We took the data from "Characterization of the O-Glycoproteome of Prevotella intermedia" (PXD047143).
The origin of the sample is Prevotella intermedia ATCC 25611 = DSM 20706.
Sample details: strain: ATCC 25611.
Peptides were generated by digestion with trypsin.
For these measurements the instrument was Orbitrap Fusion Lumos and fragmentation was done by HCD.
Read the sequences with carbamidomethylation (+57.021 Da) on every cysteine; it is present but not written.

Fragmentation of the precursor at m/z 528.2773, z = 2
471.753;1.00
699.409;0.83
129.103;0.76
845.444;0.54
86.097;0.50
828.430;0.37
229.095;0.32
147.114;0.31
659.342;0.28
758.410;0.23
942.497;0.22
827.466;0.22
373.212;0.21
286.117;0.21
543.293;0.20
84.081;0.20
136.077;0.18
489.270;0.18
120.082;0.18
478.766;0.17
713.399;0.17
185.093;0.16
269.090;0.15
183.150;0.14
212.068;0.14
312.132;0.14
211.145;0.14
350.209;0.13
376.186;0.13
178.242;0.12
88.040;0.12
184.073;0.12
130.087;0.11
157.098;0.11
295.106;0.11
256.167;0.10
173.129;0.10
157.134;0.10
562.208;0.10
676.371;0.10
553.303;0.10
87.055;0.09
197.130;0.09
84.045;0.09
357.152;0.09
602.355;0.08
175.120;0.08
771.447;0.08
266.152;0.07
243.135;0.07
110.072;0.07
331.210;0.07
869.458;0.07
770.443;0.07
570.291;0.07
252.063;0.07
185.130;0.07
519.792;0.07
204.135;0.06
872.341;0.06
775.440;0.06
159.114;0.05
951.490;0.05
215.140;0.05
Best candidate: NNGAPLLNDK [firm, 99%]
Mods: none | Formula: C44H74N14O16 | Theoretical neutral mass: 1054.5407 Da | Error: -0.6 ppm | Explained intensity: 42% | Backbone bonds with an ion: 7 of 9 | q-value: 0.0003 | Measured neutral mass: 1054.540 Da | Stretches of unproven order: N8-D9
Ions assigned:
147.114: y1+
376.186: y3+
489.270: y4+
602.355: y5+
699.409: y6+
350.209: y6++
770.443: y7+
827.466: y8+
229.095: b2+
286.117: b3+
357.152: b4+
129.103: y1-H2O+
130.087: y1-NH3+
212.068: b2-NH3+
269.090: b3-NH3+
87.055: a1+
553.303: internal PLLND
84.081: K-NH3 immonium
86.097: L/I immonium
88.040: D immonium